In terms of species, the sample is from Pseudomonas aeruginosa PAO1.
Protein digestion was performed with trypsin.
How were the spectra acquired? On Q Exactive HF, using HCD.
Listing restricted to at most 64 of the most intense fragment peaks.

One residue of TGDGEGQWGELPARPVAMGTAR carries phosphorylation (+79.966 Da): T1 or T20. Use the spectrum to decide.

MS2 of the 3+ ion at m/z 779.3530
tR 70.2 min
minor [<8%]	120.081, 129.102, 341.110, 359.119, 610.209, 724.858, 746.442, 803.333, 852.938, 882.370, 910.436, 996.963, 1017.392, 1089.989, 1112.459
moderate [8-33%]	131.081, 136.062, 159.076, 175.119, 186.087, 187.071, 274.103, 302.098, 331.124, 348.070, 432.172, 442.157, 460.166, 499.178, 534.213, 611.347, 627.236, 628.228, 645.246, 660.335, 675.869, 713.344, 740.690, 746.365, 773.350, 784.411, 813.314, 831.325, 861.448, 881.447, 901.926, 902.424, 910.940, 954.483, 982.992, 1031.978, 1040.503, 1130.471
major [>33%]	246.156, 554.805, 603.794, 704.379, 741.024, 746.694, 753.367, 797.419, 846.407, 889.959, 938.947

Modification at T20 explains y14 2+ at 753.367, y15 2+ at 846.407 and y17 2+ at 938.947; modification at T1 does not. T20 carries the modification: TGDGEGQWGELPARPVAMGT[+79.9663]AR.

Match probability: 99%
Assigned peaks: 131.081 is a2, 159.076 is b2, 175.119 is y1, 186.087 is int. GQ, 187.071 is int. GE, 246.156 is y2, 274.103 is b3, 302.098 is int. DGE, 331.124 is b4, 359.119 is int. GDGE, 432.172 is a5, 442.157 is b5-H2O, 460.166 is b5, 499.178 is b6-H2O, 554.805 is y11-H3PO4 2+, 603.794 is y11 2+, 611.347 is y12-H3PO4 2+, 627.236 is b7-H2O, 645.246 is b7, 660.335 is y12 2+, 675.869 is y13-H3PO4 2+, 704.379 is y14-H3PO4 2+, 724.858 is y13 2+, 746.694 is prec-H3PO4 3+, 753.367 is y14 2+, 773.350 is prec-H2O 3+, 784.411 is y8-H3PO4, 797.419 is y15-H3PO4 2+, 803.333 is a8, 813.314 is b8-H2O, 831.325 is b8, 846.407 is y15 2+, 861.448 is y16-H3PO4 2+, 889.959 is y17-H3PO4 2+, 901.926 is y16-NH3 2+, 902.424 is y16-NH3 2+ 13C, 910.436 is y16 2+, 910.940 is y16 2+ 13C, 938.947 is y17 2+, 954.483 is y18-H3PO4 2+, 982.992 is y19-H3PO4 2+, 996.963 is b20-H3PO4 2+, 1017.392 is b10, 1031.978 is y19 2+, 1040.503 is y20-H3PO4 2+, 1112.459 is b11-H2O, 1130.471 is b11